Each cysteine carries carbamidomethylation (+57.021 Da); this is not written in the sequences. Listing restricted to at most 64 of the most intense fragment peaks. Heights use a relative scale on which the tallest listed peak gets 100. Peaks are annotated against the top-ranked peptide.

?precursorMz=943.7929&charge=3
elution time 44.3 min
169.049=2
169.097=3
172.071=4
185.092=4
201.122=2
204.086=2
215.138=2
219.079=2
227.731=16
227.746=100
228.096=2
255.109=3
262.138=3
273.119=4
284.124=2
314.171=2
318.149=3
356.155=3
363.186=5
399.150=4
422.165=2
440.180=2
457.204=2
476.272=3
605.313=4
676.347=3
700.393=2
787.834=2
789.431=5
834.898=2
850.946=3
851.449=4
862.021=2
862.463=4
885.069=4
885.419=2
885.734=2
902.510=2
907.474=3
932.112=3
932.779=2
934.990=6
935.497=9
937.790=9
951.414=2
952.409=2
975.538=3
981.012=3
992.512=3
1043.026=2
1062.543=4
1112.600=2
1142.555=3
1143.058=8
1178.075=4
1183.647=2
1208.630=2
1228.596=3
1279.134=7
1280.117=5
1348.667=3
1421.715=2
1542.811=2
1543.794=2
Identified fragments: 262.138 = y2, 363.186 = y3, 476.272 = y4, 605.313 = y5, 676.347 = y6, 789.431 = y7, 902.510 = y8, 1542.811 = y14, 907.474 = y17++, 981.012 = y18++, 1062.543 = y19++, 1142.555 = y20++, 1178.075 = y21++, 1228.596 = y22++, 1279.134 = y23++, 172.071 = b2, 273.119 = b3, 255.109 = b3-H2O, 356.155 = b4-H2O, 457.204 = b5-H2O, 937.790 = parent-H2O+++, 314.171 = internal LAE, 1143.058 = y20++ 13C
Matches:
#1 NGTTTACYFGTIHTDSSLILAEITDK (confidence 99%)
Modified residues: only the fixed ones
Formula: C122H193N31O44S
Calculated monoisotopic mass: 2828.3538 Da
Precursor mass error: +1.1 ppm
Intensity explained: 28%
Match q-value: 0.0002
Neutral mass: 2828.357 Da

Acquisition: Digested with trypsin. MS/MS fragmentation: HCD.